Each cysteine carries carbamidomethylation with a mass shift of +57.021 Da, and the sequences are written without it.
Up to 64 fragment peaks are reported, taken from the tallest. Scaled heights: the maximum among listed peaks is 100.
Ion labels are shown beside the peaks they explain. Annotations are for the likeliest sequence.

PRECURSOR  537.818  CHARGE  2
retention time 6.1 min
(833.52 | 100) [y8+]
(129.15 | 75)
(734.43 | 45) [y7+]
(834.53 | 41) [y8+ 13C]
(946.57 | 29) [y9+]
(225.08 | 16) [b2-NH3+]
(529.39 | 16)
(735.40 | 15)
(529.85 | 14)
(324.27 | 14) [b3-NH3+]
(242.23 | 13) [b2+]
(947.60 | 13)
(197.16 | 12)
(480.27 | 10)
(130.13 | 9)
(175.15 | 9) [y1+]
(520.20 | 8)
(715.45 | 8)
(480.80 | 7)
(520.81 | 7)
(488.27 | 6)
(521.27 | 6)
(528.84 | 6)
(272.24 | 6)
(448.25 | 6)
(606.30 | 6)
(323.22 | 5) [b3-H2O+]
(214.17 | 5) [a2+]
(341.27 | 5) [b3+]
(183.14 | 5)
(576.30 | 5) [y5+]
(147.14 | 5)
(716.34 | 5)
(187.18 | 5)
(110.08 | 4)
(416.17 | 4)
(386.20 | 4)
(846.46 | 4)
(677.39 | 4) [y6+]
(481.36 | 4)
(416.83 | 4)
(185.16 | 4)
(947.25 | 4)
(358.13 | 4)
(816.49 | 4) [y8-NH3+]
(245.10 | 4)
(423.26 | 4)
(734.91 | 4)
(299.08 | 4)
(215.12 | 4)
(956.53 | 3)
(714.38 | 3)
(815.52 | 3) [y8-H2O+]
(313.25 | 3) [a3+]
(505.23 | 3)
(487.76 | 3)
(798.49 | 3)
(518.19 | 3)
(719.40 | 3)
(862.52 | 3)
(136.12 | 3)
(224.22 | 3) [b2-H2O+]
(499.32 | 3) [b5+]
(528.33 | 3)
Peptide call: KIVGTNSSLR
Probability: 0.99
PTMs: none | Calculated mass: 1073.6193 Da | Cleavages seen: 6 of 9 | Measured neutral mass: 1073.621 Da | Order not shown by the fragments: N6-L9

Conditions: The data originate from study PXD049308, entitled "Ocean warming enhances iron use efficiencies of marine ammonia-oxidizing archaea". The sample is from Nitrosopumilus maritimus SCM1. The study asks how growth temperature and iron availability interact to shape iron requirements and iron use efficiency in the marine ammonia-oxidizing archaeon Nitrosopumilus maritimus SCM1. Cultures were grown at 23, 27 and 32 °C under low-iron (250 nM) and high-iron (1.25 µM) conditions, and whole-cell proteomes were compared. Sample details: strain: SCM1; material: whole cells; medium: trace metal clean medium with 1 mM ammonia. Protease used: trypsin. The data come from Orbitrap Fusion. Low-resolution MS/MS; allow 0.5 m/z on fragment masses.